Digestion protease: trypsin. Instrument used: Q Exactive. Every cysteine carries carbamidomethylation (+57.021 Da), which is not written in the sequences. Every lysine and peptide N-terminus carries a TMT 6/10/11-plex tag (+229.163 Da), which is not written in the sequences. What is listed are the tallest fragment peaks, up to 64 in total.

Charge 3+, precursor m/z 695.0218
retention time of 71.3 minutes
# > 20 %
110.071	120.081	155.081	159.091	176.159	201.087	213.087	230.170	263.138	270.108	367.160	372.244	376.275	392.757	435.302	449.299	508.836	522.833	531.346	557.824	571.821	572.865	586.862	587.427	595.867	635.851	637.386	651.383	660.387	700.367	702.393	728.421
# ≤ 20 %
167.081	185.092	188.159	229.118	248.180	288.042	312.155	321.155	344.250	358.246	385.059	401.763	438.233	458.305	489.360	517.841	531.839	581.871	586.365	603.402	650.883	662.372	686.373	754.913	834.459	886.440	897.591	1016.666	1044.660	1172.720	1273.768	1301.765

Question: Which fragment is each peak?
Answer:
m/z 587.427: b(1) +K
m/z 358.246: b(2)^2 +Q
m/z 571.821: b(5)^2 +S(ph)LF
m/z 635.851: b(6)^2 +Q
m/z 700.367: b(7)^2 +E
m/z 201.087: y(2)-H2O
m/z 392.757: b(3)-H3PO4^2
m/z 897.591: b(4)-H3PO4
m/z 449.299: b(4)-H3PO4^2
m/z 1044.660: b(5)-H3PO4
m/z 522.833: b(5)-H3PO4^2
m/z 1172.720: b(6)-H3PO4
m/z 586.862: b(6)-H3PO4^2
m/z 1301.765: b(7)-H3PO4
m/z 651.383: b(7)-H3PO4^2
m/z 728.421: b(9)-H3PO4^2
m/z 834.459: b(11)-H3PO4^2
m/z 270.108: internal GPD
m/z 312.155: internal PDV
m/z 367.160: internal PGPD
m/z 120.081: immonium F
m/z 230.170: whole tag

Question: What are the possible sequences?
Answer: KQS(ph)LFQEPGPDVEA
Estimated probability: 99%

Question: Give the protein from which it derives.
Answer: Differentially expressed in FDCP 8 homolog (DEF8, Q6ZN54), residues 499 to 512.